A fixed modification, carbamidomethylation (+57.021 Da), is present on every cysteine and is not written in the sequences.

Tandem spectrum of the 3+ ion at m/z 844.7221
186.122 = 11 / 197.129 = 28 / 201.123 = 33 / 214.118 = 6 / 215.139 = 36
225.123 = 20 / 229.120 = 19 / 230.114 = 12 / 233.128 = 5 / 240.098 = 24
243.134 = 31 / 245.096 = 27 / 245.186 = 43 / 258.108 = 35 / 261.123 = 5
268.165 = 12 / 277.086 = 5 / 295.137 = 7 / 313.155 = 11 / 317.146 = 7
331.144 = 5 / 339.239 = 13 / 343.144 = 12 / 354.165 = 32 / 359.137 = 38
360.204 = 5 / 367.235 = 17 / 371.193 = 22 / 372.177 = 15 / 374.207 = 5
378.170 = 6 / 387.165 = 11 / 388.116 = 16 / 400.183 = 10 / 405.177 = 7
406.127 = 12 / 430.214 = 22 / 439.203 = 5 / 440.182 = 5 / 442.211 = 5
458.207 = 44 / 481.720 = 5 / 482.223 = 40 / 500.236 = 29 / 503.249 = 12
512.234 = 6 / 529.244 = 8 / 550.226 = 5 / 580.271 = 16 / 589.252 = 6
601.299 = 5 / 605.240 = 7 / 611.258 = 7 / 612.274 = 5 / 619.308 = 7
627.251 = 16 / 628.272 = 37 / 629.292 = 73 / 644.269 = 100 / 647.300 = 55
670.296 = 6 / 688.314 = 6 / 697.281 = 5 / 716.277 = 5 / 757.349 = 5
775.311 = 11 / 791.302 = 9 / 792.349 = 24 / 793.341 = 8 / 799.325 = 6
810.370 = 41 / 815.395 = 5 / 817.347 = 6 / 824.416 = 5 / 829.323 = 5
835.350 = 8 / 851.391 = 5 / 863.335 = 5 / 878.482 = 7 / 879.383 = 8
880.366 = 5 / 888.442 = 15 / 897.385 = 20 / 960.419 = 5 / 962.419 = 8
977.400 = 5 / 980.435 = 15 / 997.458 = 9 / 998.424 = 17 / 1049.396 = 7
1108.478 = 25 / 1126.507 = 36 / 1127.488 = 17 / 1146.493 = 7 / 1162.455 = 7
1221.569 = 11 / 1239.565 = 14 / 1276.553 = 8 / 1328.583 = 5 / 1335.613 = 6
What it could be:
#1 EIEQFYSTQIEEM(ox)PM(ox)NVADLI (confident)
Calculated monoisotopic mass: 2531.1448 Da
Precursor mass error: -0.1 ppm
Matched intensity: 57%
Cleavages seen: 10 of 20
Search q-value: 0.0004
Measured neutral mass: 2531.144 Da
Peak identities:
215.139 a2
225.123 b2-H2O
243.134 b2
245.186 y2
317.146 internal STQ
354.165 b3-H2O
359.137 internal PM(ox)N
371.193 internal IEQ
372.177 b3
387.165 internal EQF-H2O
388.116 internal EEM(ox)-H2O
400.183 internal NVAD
405.177 internal EQF
406.127 internal EEM(ox)
458.207 internal PM(ox)NV
482.223 b4-H2O
500.236 b4
529.244 internal PM(ox)NVA
619.308 a5
629.292 b5-H2O
644.269 internal PM(ox)NVAD
647.300 b5
792.349 b6-H2O
793.341 b6-NH3
810.370 b6
879.383 b7-H2O
880.366 b7-NH3
888.442 y8
897.385 b7
980.435 b8-H2O
1108.478 b9-H2O
1126.507 b9
1221.569 b10-H2O
1239.565 b10
1276.553 y11-NH3

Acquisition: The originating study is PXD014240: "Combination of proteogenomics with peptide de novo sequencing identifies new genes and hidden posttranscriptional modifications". This sample is of Sordaria macrospora origin. The sample: strain: R19027 (wild type); genotype: wild type; genome: PRJNA391581; material: mycelium; time: 7 days; medium: BMM liquid medium; method: trypsin digestion, pH 8. Proteins were subjected to digestion with trypsin.